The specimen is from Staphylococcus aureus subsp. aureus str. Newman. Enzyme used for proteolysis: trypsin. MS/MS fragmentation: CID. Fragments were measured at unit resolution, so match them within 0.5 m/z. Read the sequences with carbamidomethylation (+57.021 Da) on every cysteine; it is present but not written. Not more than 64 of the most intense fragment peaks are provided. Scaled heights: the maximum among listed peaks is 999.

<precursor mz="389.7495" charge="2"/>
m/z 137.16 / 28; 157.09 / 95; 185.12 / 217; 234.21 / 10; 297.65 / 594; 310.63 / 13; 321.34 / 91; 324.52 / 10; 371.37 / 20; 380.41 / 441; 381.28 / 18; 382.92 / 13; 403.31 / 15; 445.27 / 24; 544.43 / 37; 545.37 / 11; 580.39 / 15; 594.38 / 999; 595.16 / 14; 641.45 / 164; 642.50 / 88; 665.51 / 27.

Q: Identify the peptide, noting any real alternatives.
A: IAPTIQK(+8.01)
Match confidence: good

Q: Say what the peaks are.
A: y5 594.38, y5²⁺ 297.65, y6 665.51, b2 185.12, y1-H2O 137.16, a2 157.09, p-H2O²⁺ 380.41

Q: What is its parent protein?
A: Probable DNA-directed RNA polymerase subunit delta (rpoE, A6QIX2), residues 91 to 97.

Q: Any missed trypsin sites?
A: Zero missed sites.

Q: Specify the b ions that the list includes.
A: b2.